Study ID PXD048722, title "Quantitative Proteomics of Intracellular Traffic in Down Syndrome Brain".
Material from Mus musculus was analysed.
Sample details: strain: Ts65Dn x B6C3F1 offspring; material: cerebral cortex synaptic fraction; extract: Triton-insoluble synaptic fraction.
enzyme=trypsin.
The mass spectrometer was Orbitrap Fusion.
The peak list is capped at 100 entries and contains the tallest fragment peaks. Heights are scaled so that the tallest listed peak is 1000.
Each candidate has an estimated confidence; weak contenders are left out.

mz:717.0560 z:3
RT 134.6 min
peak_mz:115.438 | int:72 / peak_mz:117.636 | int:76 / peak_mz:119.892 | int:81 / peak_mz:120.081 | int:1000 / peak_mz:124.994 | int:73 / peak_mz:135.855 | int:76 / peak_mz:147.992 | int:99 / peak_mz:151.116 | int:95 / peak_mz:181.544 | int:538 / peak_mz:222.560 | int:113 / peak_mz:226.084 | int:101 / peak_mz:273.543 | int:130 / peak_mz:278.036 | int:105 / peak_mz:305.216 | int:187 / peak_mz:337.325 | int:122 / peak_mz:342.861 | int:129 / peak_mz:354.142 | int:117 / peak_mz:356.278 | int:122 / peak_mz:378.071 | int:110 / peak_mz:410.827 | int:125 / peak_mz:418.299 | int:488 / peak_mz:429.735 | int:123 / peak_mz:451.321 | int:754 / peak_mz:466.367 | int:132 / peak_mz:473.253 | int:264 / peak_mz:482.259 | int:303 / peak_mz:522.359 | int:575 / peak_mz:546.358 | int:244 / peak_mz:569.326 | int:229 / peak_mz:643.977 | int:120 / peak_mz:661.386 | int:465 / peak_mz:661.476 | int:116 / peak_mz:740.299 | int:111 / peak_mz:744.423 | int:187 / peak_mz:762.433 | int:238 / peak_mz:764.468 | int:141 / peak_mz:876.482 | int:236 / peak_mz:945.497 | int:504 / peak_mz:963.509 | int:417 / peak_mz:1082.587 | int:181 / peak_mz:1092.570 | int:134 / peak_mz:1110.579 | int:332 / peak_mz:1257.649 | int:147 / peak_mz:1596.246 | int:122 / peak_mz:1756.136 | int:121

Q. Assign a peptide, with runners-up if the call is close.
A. (+304.21)-LQDTNSFFAGNQAK(+304.21)
ID confidence: 0.99

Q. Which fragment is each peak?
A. {"immonium F": 120.081, "cleaved tag": 305.216, "b1": 418.299, "y1": 451.321, "y2": 522.359, "b2": 546.358, "b3": 661.386, "b4-H2O": 744.423, "b4": 762.433, "y4": 764.468, "b5": 876.482, "b6-H2O": 945.497, "b6": 963.509, "a7": 1082.587, "b7-H2O": 1092.570, "b7": 1110.579, "b8": 1257.649}

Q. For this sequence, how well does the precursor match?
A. Theoretical m/z = 717.0560, thus error = +0.1 ppm.